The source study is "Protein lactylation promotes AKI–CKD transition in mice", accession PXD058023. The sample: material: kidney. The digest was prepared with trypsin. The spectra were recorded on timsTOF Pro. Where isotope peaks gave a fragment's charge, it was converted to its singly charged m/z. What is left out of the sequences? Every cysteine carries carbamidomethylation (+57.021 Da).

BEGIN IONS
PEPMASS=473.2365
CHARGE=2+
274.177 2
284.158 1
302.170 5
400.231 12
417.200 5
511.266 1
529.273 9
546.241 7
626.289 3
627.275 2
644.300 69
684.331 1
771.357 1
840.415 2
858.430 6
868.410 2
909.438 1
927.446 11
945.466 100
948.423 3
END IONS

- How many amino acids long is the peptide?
  It has 7 residues.

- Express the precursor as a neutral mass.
  Mass (neutral) 944.458 Da, computed as (m/z − 1.00728) × 2.

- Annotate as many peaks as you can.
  [(274.177, "a2"), (284.158, "b2-18"), (302.170, "b2"), (400.231, "y3"), (417.200, "b3"), (511.266, "y4-18"), (529.273, "y4"), (546.241, "b4"), (626.289, "y5-18"), (627.275, "y5-17"), (644.300, "y5"), (771.357, "b6"), (840.415, "y6-18"), (858.430, "y6"), (945.466, "parent")]

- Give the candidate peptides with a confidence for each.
  SK[+86.0368]DEPQR
Estimated confidence: 90%
Alternatives: none in contention

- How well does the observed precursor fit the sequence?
  The expected m/z is 473.2354, making the error +2.2 ppm.

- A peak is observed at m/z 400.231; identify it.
  That peak, m/z 400.231, is y3: the last 3 residues (PQR), charge 1+.